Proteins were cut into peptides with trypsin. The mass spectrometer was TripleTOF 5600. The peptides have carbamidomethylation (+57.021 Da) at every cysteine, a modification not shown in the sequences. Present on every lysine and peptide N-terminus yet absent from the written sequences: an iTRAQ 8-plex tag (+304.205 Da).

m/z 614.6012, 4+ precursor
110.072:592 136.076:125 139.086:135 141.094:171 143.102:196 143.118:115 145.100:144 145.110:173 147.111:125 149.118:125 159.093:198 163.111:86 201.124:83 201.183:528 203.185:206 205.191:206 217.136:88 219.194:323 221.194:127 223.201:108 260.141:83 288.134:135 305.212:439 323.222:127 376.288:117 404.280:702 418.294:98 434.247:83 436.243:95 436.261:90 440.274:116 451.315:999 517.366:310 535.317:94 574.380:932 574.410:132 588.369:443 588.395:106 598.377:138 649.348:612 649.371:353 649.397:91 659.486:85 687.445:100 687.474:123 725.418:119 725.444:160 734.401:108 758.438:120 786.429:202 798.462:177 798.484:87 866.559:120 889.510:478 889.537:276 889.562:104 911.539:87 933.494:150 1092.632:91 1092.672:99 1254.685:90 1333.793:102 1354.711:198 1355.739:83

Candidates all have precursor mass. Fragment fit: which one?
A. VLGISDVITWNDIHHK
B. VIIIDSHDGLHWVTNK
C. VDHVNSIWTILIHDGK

A
Series b and y, matched ions: 10 for A, 4 for B and 2 for C.

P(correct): 99%
Matched peaks:
| m/z | ion |
|---|---|
| 110.07 | H immonium |
| 159.09 | W immonium |
| 305.21 | cleaved tag |
| 376.29 | a1 |
| 404.28 | b1 |
| 451.32 | y1 |
| 517.37 | b2 |
| 574.38 | b3 |
| 588.37 | y2 |
| 687.47 | b4 |
| 725.44 | y3 |
| 734.40 | y9²⁺ |
| 889.54 | b6 |
| 1354.71 | y8 |